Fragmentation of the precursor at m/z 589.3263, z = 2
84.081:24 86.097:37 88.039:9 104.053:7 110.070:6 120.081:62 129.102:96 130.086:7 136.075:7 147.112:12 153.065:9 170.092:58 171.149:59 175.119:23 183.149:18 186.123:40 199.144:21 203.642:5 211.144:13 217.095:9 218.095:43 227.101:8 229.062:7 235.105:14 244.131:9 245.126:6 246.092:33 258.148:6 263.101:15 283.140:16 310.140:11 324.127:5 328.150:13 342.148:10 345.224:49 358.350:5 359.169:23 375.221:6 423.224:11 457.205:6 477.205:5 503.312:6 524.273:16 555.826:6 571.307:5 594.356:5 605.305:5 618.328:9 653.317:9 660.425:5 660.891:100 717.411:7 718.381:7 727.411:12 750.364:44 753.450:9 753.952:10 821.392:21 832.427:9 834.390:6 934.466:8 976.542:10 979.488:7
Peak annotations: 147.112 -> y1; 375.221 -> y3; 503.312 -> y4; 717.411 -> y6; 832.427 -> y7; 979.488 -> y8; 199.144 -> b2; 129.102 -> y1-H2O; 130.086 -> y1-NH3; 244.131 -> y2-H2O; 171.149 -> a2; 84.081 -> imm K-NH3; 86.097 -> imm L/I; 88.039 -> imm D; 120.081 -> imm F
Assignment: VVFDVDKIDK, 99%
Molecular formula: C54H88N12O17
Calculated monoisotopic mass: 1176.6390 Da
Share of listed intensity explained: 33%
Order taken from the database: V5-D6, I8-D9

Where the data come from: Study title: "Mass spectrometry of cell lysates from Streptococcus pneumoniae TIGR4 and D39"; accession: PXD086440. Species in the dataset: Streptococcus pneumoniae TIGR4 and Streptococcus pneumoniae D39. Conditions of this sample: strain: TIGR4; genotype: wild type; material: cell lysate; extract: size-exclusion fractions 4-5, >10 kDa, SDS-PAGE band. Digestion: trypsin. Mass spectrometer used: Q Exactive HF.